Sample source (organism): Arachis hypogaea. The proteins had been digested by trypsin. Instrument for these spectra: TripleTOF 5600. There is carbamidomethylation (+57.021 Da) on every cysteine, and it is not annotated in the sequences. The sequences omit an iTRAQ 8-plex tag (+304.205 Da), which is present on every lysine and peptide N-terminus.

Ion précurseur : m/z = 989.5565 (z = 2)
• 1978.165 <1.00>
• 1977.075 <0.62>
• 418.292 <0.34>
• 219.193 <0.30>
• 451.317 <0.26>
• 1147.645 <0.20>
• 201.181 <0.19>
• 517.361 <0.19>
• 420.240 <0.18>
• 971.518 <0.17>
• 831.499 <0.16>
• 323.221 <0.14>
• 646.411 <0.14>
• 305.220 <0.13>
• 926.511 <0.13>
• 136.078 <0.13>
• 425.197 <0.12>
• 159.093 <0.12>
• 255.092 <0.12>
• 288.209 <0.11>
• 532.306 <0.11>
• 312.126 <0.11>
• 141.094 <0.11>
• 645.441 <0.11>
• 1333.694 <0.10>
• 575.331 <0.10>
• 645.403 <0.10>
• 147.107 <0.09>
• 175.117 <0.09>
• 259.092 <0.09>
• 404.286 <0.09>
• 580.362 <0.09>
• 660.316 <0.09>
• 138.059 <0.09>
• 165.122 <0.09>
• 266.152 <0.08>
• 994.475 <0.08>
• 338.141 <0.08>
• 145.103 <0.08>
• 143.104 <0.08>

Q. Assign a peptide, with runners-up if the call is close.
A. LVQWPIEEVEK 99%

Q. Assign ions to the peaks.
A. 159.09 [W immonium] | 418.29 [b(1)] | 451.32 [y(1)] | 517.36 [b(2)] | 580.36 [y(2)] | 831.50 [b(4)] | 1147.65 [y(7)]

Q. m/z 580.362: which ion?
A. What appears at m/z 580.362 is y(2), namely the last 2 residues (EK), charge 1+.

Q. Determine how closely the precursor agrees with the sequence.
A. That is an error of -20.8 ppm, since the calculated m/z is 989.5771.